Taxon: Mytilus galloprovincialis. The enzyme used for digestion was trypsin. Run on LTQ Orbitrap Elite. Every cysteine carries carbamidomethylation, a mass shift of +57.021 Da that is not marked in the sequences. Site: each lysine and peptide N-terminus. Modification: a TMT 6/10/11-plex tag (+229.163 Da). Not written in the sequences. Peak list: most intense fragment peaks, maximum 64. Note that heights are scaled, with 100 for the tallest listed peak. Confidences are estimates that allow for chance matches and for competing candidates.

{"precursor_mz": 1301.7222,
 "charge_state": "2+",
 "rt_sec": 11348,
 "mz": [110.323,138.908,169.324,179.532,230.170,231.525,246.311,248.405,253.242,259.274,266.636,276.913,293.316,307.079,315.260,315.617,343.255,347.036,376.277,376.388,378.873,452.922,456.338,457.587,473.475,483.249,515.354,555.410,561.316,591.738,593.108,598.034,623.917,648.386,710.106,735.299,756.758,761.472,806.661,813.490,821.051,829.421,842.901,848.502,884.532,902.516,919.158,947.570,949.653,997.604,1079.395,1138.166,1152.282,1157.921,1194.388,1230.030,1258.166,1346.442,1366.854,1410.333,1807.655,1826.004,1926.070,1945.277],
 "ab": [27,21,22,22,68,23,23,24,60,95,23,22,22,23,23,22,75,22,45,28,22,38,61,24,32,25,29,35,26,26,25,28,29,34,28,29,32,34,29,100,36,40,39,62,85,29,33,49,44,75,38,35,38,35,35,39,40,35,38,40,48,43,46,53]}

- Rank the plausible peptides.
  LLVEEAINEDNSVVSLSQGK
Est. probability: 0.99

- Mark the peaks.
  y1+ = 376.277; y4+ = 648.386; y5+ = 761.472; y6+ = 848.502; y7+ = 947.570; b1+ = 343.255; b2+ = 456.338; b3+ = 555.410; b5+ = 813.490; b6+ = 884.532; b7+ = 997.604; a1+ = 315.260; cleaved tag = 230.170

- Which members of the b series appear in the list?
  b1, b2, b3, b5, b6 and b7.

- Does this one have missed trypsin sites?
  There are none.

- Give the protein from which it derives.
  Uncharacterized protein (MGAL_10B022156, A0A8B6FD77), residues 23 to 42.

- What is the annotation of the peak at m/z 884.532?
  At m/z 884.532 the ion is b6+, which denotes the first 6 residues (LLVEEA), charge 1+.